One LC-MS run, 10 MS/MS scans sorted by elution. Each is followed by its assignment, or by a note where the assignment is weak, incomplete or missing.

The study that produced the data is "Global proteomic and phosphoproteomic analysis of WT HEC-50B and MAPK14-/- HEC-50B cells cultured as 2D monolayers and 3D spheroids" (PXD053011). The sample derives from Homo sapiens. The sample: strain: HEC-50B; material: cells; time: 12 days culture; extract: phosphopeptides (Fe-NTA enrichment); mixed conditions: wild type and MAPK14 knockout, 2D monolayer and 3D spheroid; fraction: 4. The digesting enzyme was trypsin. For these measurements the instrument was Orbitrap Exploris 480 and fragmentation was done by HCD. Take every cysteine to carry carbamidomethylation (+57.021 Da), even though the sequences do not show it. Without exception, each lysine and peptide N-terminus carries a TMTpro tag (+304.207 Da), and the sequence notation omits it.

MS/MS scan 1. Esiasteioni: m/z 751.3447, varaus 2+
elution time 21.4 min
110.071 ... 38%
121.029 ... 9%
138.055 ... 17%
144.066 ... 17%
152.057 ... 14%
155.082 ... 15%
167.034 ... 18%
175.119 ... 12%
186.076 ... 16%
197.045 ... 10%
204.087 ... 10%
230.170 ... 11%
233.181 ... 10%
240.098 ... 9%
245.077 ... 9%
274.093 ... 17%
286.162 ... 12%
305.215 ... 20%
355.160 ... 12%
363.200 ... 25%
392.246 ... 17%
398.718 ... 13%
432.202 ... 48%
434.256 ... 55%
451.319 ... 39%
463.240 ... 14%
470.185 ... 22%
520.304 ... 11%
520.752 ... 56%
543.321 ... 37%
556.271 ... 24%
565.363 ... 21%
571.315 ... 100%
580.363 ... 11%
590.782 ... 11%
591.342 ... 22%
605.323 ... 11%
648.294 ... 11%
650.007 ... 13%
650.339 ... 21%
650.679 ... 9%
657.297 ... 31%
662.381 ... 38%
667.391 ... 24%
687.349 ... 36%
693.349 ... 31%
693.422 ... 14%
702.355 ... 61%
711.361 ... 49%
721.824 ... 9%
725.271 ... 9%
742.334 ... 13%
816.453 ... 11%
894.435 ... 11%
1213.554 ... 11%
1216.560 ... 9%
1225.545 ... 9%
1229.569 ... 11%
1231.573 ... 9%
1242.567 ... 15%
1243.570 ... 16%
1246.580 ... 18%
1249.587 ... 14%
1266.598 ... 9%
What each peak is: 175.119: y1, 432.202: y3, 392.246: b1, 520.304: b2, 591.342: b3, 662.381: b4, 816.453: b6, 702.355: precursor-H3PO4++, 742.334: precursor-H2O++, 305.215: whole tag
Matches:
1. SQAAPGSS(+79.97)PCR (confidence 0.90)
2. SQAAPGS(+79.97)SPCR (confidence 0.10)
Cleavages seen: 7 of 10
Order taken from the database: P5-G6, S7-S8, P9-C10

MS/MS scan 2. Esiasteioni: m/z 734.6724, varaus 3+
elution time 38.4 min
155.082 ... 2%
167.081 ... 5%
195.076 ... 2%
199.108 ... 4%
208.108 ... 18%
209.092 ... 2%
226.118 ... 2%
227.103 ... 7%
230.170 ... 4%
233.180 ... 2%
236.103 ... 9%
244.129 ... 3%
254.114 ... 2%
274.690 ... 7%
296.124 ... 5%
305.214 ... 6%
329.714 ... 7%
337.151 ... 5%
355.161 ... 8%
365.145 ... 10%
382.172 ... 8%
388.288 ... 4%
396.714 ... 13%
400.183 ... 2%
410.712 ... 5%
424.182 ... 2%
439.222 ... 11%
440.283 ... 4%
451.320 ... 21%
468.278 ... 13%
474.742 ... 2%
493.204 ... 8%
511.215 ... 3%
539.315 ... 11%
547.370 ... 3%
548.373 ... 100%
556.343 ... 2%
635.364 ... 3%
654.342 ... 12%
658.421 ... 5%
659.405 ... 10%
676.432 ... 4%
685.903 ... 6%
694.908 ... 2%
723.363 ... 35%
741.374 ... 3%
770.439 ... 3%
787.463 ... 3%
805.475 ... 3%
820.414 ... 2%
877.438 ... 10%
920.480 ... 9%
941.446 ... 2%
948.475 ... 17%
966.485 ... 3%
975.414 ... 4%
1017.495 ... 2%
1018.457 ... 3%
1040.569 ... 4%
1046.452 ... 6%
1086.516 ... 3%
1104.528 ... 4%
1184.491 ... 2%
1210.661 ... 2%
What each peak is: 451.320: y1, 548.373: y2, 274.690: y2++, 676.432: y3, 805.475: y4, 468.278: b1, 539.315: b2, 654.342: b3, 975.414: b6, 1046.452: b7, 658.421: y3-H2O, 659.405: y3-NH3, 787.463: y4-H2O, 723.363: b4-H3PO4, 820.414: b5-H3PO4, 877.438: b6-H3PO4, 948.475: b7-H3PO4, 440.283: a1, 1018.457: a7, 155.082: int(PG), 199.108: int(PE-CO), 209.092: int(PE-H2O), 226.118: int(QP), 227.103: int(PE), 337.151: int(PEQ-H2O), 355.161: int(PEQ), 305.214: whole tag
Matches:
1. YADS(+79.97)PGASS(+79.97)PEQPK (confidence 0.90)
2. YADS(+79.97)PGAS(+79.97)SPEQPK (confidence 0.10)
Cleavages seen: 9 of 13
Order taken from the database: S4-G6, S8-P10

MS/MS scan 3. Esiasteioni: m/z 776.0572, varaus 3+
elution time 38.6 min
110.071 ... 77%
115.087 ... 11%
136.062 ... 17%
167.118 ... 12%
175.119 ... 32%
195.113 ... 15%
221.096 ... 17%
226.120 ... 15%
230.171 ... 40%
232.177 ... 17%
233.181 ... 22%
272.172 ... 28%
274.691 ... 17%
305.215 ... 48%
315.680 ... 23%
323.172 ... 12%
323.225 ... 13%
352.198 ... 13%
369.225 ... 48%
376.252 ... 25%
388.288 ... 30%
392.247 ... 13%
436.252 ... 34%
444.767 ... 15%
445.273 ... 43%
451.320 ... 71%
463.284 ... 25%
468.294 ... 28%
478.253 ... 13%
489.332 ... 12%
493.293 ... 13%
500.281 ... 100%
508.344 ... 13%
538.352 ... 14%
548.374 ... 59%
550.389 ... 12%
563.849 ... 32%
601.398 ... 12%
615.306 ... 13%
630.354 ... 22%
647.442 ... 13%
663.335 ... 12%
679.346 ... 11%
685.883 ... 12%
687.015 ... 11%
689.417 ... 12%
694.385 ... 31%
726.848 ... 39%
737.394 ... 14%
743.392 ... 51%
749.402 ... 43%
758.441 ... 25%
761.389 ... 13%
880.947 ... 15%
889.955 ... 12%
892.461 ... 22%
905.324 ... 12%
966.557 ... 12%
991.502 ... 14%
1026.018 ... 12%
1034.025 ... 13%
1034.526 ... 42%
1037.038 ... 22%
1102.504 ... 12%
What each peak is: 175.119: y1, 272.172: y2, 369.225: y3, 468.294: y4, 694.385: y6, 563.849: y7++, 685.883: y9++, 743.392: y10++, 892.461: y13++, 376.252: b1, 352.198: y3-NH3, 445.273: b2-H3PO4, 1102.504: b8-H3PO4, 880.947: b11-H3PO4++, 305.215: whole tag
Matches:
1. AS(+79.97)PNSDEDKPEVPPR (confidence 0.75)
2. ASPNS(+79.97)DEDKPEVPPR (confidence 0.25)

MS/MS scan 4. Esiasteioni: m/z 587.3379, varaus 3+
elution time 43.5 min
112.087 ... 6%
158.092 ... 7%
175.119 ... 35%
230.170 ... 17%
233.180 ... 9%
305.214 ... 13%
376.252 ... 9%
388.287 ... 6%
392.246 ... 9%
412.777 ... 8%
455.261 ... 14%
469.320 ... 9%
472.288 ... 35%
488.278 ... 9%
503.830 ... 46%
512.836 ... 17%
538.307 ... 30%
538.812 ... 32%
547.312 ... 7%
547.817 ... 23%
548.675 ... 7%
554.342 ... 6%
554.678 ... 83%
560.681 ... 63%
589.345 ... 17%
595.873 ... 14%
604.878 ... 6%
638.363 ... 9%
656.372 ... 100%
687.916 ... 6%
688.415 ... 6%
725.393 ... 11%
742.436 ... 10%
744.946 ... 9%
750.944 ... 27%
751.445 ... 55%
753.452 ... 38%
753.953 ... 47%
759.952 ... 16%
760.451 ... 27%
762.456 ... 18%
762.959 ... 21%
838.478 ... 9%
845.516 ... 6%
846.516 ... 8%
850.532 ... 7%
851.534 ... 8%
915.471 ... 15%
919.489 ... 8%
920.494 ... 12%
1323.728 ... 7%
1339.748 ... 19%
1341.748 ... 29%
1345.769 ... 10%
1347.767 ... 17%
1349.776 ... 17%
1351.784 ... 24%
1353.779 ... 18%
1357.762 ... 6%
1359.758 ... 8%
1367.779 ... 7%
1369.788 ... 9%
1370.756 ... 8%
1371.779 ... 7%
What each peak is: 175.119: y1, 472.288: y4, 656.372: y6, 392.246: b1, 412.777: b2++, 469.320: b3++, 158.092: y1-NH3, 455.261: y4-NH3, 638.363: y6-H2O, 725.393: y7-H3PO4, 838.478: y8-H3PO4, 503.830: b4-H3PO4++, 595.873: b6-H3PO4++, 687.916: b8-H3PO4++, 554.678: precursor-H3PO4+++, 112.087: R-NH3 immonium, 305.214: whole tag, 688.415: b8-H3PO4++ isotope
Matches:
1. SKLS(+79.97)PSPSLR (confidence 0.99)
Cleavages seen: 6 of 9
Order taken from the database: P5-S6, P7-L9

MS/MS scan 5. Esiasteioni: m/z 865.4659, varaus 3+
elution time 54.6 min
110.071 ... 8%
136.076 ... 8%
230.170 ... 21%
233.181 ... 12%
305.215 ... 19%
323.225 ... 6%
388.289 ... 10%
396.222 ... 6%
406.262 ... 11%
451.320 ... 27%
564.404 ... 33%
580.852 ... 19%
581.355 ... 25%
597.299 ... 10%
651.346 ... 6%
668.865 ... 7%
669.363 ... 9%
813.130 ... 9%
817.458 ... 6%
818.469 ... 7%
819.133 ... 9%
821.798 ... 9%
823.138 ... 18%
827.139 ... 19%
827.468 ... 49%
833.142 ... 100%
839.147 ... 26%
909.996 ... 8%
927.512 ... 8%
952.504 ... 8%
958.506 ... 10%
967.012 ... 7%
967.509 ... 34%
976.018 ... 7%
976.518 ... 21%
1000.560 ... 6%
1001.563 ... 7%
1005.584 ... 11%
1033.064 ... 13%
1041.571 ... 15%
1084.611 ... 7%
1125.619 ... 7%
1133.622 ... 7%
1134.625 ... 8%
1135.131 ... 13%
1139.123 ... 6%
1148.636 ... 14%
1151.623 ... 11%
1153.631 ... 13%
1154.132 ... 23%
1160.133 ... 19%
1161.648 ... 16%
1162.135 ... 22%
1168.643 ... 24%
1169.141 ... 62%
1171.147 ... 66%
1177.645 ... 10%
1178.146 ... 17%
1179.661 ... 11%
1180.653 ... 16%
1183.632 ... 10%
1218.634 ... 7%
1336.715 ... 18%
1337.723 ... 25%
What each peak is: 451.320: y1, 564.404: y2, 580.852: y7++, 406.262: b1, 927.512: b6, 1336.715: b10-H3PO4, 668.865: b10-H3PO4++, 967.012: b15-H3PO4++, 305.215: whole tag, 581.355: y7++ isotope, 669.363: b10-H3PO4++ isotope, 1337.723: b10-H3PO4 isotope
Matches:
1. TSFSLSRPSS(+79.97)PRVEDLK (confidence 0.80)
2. another sequence or form (confidence 0.20)

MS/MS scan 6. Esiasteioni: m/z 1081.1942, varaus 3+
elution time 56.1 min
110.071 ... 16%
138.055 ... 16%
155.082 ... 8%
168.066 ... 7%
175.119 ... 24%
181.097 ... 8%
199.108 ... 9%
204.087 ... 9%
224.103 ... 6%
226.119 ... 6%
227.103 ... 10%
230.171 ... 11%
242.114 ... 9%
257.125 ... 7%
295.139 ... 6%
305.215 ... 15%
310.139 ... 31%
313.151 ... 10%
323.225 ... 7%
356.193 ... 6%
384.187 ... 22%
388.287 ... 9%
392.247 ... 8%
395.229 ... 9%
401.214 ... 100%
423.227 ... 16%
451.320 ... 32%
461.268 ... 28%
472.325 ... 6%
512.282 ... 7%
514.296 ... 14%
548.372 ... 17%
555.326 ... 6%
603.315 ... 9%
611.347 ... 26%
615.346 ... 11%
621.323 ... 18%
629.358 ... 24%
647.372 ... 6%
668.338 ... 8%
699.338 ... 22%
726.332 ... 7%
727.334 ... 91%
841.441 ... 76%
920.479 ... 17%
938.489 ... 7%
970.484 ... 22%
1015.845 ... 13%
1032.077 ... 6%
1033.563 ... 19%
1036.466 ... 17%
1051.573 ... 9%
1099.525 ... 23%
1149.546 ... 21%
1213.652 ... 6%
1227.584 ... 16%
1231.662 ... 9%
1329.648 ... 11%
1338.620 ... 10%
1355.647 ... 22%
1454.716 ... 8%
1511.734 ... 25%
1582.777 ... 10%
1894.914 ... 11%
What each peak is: 175.119: y1, 401.214: y3, 514.296: y4, 615.346: y5, 841.441: y7, 970.484: y8, 1099.525: y9, 1227.584: y10, 1355.647: y11, 1454.716: y12, 1511.734: y13, 1582.777: y14, 1894.914: y18, 392.247: b1, 727.334: b4, 1036.466: b7, 1149.546: b8, 384.187: y3-NH3, 1338.620: y11-NH3, 461.268: b2-H3PO4, 629.358: b4-H3PO4, 938.489: b7-H3PO4, 1051.573: b8-H3PO4, 1329.648: b10-H2O, 699.338: a4, 155.082: int(PG), 181.097: int(PT-H2O), 199.108: int(PT), 224.103: int(PGS-H2O), 227.103: int(EP), 242.114: int(PGS), 257.125: int(QQ), 310.139: int(PPD), 313.151: int(PGSA), 356.193: int(VQQ), 423.227: int(PPDL), 621.323: int(PPDLPT), 305.215: whole tag
Matches:
1. SS(+79.97)PAPPDLPTPGSAAGVQQEEPETIPER (confidence 0.98)
Cleavages seen: 17 of 27
Order taken from the database: S2-A4, P5-D7, P9-T10, P11-A14, P22-E23, P26-E27

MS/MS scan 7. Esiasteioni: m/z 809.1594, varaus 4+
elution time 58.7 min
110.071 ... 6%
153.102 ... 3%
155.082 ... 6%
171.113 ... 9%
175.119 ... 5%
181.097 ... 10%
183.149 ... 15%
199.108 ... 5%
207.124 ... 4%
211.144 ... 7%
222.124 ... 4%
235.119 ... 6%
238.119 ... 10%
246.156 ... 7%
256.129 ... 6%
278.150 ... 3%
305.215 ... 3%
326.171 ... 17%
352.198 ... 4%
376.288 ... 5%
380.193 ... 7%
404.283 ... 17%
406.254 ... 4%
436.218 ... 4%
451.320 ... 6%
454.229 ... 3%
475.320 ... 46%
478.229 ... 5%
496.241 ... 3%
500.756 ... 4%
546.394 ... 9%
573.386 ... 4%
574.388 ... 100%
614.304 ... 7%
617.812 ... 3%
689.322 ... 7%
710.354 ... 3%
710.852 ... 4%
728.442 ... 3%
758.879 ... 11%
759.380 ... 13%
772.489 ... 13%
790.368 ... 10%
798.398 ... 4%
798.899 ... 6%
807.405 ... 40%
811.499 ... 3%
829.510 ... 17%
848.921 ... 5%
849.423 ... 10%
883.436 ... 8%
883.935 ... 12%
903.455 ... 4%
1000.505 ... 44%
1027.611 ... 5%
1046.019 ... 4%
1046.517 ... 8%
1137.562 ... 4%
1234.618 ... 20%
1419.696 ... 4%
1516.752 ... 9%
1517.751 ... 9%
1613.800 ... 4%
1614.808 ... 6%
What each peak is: 175.119: y1, 246.156: y2, 689.322: y6, 790.368: y7, 903.455: y8, 1000.505: y9, 500.756: y9++, 1137.562: y10, 1234.618: y11, 617.812: y11++, 1419.696: y14, 710.354: y14++, 1516.752: y15, 758.879: y15++, 1613.800: y16, 807.405: y16++, 404.283: b1, 475.320: b2, 574.388: b3, 772.489: b5, 829.510: b6, 1027.611: b8, 798.398: y16-H2O++, 798.899: y16-NH3++, 848.921: y17-H3PO4++, 811.499: b6-H2O, 376.288: a1, 546.394: a3, 155.082: int(GP), 171.113: int(AV), 181.097: int(PT-H2O), 183.149: int(PL-CO), 199.108: int(PT), 207.124: int(PH-CO), 211.144: int(PL), 235.119: int(PH), 238.119: int(PTG-H2O), 256.129: int(PTG), 326.171: int(PLD), 380.193: int(PPGGA), 454.229: int(PTGPT), 110.071: H immonium, 305.215: whole tag, 710.852: y14++ isotope, 759.380: y15++ isotope, 849.423: y17-H3PO4++ isotope, 1517.751: y15 isotope, 1614.808: y16 isotope
Matches:
1. VAVPTGPTPLDST(+79.97)PPGGAPHPLTGQEEAR (confidence 0.85)
2. VAVPTGPTPLDS(+79.97)TPPGGAPHPLTGQEEAR (confidence 0.10)
Cleavages seen: 17 of 28
Order taken from the database: P4-T5, P7-T8, P9-T13, G16-A18, G24-E27

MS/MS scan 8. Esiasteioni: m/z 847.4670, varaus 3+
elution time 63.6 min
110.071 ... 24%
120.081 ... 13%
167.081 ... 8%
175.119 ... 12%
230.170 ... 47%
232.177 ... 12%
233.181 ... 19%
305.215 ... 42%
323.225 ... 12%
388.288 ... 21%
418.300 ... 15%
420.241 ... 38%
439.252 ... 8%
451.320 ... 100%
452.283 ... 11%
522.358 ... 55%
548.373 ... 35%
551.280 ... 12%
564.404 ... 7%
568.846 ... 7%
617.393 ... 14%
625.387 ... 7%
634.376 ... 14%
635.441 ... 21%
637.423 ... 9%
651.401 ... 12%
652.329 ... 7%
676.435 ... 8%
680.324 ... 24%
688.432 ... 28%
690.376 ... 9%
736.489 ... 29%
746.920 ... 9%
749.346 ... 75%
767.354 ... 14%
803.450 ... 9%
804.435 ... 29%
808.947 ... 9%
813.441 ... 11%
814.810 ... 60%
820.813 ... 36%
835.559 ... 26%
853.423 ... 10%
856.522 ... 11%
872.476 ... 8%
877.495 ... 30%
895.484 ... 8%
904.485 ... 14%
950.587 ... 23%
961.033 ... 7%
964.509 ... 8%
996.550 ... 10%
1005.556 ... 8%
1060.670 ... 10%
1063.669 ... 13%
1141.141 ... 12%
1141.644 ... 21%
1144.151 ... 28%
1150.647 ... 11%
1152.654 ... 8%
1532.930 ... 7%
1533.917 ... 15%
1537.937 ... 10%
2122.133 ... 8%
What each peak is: 451.320: y1, 522.358: y2, 635.441: y3, 736.489: y4, 835.559: y5, 950.587: y6, 1063.669: y7, 420.241: b1, 551.280: b2, 680.324: b3, 853.423: b9++, 749.346: b4-H3PO4, 690.376: b7-H3PO4++, 746.920: b8-H3PO4++, 804.435: b9-H3PO4++, 904.485: b11-H3PO4++, 961.033: b12-H3PO4++, 996.550: b13-H3PO4++, 652.329: a3, 814.810: precursor-H3PO4+++, 305.215: whole tag
Matches:
1. DMES(+79.97)PTKLDVTLAK (confidence 0.55)
2. DMESPT(+79.97)KLDVTLAK (confidence 0.45)

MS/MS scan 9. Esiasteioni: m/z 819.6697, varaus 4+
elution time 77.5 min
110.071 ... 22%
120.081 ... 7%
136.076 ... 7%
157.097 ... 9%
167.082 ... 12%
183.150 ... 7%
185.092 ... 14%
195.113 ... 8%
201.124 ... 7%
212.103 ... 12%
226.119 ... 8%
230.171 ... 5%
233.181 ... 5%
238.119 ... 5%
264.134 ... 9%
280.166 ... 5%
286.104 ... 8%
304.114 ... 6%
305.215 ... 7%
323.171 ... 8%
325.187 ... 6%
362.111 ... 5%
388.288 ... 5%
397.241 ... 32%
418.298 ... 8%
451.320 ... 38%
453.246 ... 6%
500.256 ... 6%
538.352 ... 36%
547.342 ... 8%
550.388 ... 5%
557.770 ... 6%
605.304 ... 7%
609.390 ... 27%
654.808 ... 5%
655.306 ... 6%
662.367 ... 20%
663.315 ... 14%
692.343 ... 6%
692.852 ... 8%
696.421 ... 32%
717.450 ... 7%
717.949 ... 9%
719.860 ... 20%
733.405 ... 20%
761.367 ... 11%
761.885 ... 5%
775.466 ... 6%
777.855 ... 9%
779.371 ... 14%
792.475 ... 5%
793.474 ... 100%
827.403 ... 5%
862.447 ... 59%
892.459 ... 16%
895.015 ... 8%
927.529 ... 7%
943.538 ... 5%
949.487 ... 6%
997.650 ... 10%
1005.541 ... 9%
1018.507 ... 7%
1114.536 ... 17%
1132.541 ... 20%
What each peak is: 451.320: y1, 538.352: y2, 609.390: y3, 696.421: y4, 793.474: y5, 397.241: y5++, 418.298: b1, 547.342: b2, 662.367: b3, 733.405: b4, 862.447: b5, 949.487: b6, 775.466: y5-H2O, 1018.507: b7-H3PO4, 1132.541: b8-H3PO4, 157.097: int(PS-CO), 167.082: int(PS-H2O), 185.092: int(PS), 201.124: int(SL), 212.103: int(NP), 286.104: int(STD-H2O), 304.114: int(STD), 325.187: int(PNL), 453.246: int(PNLQ), 305.215: whole tag
Matches:
1. LEDAESS(+79.97)NPNLQSLLSTDALPSASK (confidence 0.75)
2. LEDAES(+79.97)SNPNLQSLLSTDALPSASK (confidence 0.10)
3. another sequence or form (confidence 0.15)

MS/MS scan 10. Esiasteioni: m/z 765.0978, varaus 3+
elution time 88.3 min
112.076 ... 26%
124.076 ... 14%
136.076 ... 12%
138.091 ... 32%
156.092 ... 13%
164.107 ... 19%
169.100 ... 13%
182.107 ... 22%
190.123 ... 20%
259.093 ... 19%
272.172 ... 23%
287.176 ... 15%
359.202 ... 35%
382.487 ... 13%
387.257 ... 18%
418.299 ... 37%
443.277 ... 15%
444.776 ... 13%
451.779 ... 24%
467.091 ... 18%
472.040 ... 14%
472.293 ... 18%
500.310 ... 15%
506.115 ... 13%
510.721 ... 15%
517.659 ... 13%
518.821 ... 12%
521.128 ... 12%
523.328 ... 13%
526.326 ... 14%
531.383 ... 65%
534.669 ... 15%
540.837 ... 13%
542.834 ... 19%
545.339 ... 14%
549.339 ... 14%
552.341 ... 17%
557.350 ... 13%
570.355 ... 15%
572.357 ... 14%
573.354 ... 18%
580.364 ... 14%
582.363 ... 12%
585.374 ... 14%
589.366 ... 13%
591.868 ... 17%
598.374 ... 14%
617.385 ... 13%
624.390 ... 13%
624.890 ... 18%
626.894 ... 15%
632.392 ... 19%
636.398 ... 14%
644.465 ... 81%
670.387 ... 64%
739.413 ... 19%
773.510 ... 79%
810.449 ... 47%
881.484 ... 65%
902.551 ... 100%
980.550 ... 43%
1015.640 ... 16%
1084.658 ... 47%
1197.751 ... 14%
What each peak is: 272.172: y2, 359.202: y3, 472.293: y4, 287.176: y5++, 670.387: y6, 418.299: b1, 531.383: b2, 644.465: b3, 773.510: b4, 902.551: b5, 1015.640: b6, 739.413: y7-H3PO4, 810.449: y8-H3PO4, 881.484: y9-H3PO4, 980.550: y10-H3PO4, 1084.658: b7-H2O, 1197.751: b8-H2O, 259.093: int(EE)
Matches:
1. IIIEELSLVAAS(+79.97)PTLSPR (confidence 0.99)
Cleavages seen: 11 of 17
Order taken from the database: S7-S12, P17-R18